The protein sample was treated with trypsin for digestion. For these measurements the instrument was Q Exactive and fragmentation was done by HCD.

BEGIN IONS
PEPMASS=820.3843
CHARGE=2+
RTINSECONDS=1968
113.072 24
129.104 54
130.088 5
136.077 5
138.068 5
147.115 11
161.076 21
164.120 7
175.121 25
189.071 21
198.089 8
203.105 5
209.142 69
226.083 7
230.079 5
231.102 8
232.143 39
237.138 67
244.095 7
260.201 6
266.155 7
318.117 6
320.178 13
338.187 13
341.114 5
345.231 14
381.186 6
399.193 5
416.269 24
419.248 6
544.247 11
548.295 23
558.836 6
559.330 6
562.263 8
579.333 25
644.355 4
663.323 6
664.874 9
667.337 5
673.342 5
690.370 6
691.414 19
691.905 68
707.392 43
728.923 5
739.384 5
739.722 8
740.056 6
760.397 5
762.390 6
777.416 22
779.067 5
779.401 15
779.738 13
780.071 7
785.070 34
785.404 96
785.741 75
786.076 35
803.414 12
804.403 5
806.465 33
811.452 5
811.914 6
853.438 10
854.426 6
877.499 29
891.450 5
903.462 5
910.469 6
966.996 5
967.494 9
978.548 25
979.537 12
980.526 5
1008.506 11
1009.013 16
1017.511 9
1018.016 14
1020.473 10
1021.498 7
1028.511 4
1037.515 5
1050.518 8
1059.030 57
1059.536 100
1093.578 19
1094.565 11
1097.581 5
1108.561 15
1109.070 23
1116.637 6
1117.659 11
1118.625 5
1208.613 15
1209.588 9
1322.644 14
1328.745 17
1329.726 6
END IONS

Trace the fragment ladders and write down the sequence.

Charge 2+ and m/z 820.3843 put the neutral mass of the precursor at 1638.754 Da.

y series, C-terminal end first, starting from the mass of water plus a proton (19.018):
y1 175.121: +156.103 = R
y2 232.143: +57.022 = G
y3 345.231: +113.088 = L/I
y4 416.269: +71.038 = A
y5 579.333: +163.064 = Y
y6 707.392: +128.059 = Q
y7 806.465: +99.073 = V
y8 877.499: +71.034 = A
y9 978.548: +101.049 = T
y10 1093.578: +115.030 = D
y11 1208.613: +115.035 = D
y12 1322.644: +114.031 = N
The whole peptide (MH+) lies 317.12 above the last y ion, matching a gap, perhaps M + W

b ladder (N-terminus first), start = proton (1.007):
b2 189.071: +188.064 = a gap, perhaps G + M, or S + T
b3 318.117: +129.046 = E

These singly charged ions give only part of the sequence: <gap 188.064>ENDDTAVQYALGR. Leu and Ile weigh the same, so both are written L.

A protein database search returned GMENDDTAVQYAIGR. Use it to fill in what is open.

The gap of 188.064 is GM, calculated 188.062.
The whole peptide comes to 1638.731 Da, against 1638.754 measured.

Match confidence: 0.99
Ions assigned:
mz,ion
707.392,y6
232.143,y2
806.465,y7
877.499,y8
579.333,y5
175.121,y1
978.548,y9
416.269,y4
161.076,a2
189.071,b2
1093.578,y10
1208.613,y11
1322.644,y12
345.231,y3
690.370,y6-NH3
318.117,b3
136.077,imm(Y)